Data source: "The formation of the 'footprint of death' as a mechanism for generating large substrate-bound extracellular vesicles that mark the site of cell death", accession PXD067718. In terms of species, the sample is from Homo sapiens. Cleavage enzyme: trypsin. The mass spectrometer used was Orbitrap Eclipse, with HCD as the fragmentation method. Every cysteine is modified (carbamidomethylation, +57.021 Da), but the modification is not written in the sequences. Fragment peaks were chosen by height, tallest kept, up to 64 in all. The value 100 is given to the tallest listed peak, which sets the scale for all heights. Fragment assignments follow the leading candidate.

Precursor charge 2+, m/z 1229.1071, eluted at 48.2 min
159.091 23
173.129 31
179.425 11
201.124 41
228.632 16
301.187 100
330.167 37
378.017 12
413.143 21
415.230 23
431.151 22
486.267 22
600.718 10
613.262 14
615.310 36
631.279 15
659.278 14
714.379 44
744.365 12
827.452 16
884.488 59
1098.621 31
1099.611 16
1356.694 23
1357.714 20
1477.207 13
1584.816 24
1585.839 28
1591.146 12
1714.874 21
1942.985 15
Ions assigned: 301.187 [y3 +PGK], 415.230 [y4 +N], 486.267 [y5 +A], 615.310 [y6 +E], 714.379 [y7 +V], 827.452 [y8 +I], 884.488 [y9 +G], 1098.621 [y11 +TI], 1356.694 [y13 +EE], 1584.816 [y15 +DL], 201.124 [b2 +SI], 330.167 [b3 +E], 631.279 [b5 +WD], 744.365 [b6 +L], 613.262 [b5-H2O], 173.129 [a2], 159.091 [immonium W]
Possible peptides:
- SIEWDLEDLEETIGIVEANPGK | near certain
Modified residues: none; Formula: C108H169N25O40; Monoisotopic mass: 2456.1959 Da; Intensity explained: 71%; From protein: Syntaxin-10 (STX10, O60499); Position in protein: 56-77; Taxon: Homo sapiens; Observed mass: 2456.200 Da